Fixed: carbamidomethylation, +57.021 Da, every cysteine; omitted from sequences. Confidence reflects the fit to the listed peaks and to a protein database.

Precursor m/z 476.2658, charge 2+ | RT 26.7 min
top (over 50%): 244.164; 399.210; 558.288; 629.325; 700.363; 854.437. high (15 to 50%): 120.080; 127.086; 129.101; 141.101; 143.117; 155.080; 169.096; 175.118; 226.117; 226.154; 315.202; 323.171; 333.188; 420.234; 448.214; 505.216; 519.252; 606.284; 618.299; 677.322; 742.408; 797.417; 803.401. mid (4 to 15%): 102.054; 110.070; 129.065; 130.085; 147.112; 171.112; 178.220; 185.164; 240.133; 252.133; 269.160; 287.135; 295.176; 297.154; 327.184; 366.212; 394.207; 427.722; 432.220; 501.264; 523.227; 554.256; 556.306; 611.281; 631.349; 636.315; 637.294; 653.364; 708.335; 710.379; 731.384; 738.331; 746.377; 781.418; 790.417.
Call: GLAGPPASPGK, probability 0.85
Mods: none
Chemical formula: C42H70N12O13
Calculated mass: 950.5185 Da
Precursor error: -1.6 ppm
Intensity explained: 8%
Bond coverage: 5 of 10
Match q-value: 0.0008
From protein: NHS-like protein 3 (NHSL3, Q9P206)
Residues: 538-548
Observed mass: 950.517 Da
Peak identities: 129.101 is y_1-H2O, 130.085 is y_1-NH3, 143.117 is a_2, 147.112 is y_1, 171.112 is b_2, 327.184 is y_7 2+, 556.306 is y_6, 653.364 is y_7, 710.379 is y_8, 781.418 is y_9

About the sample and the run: The biological source of the sample is Homo sapiens. Recorded for this sample: material: retinal pigment epithelium, organelle-enriched fraction; clinical group: no AMD (Minnesota Grading System stage 1). Enzyme: trypsin. Note that the instrument was Orbitrap Fusion Lumos.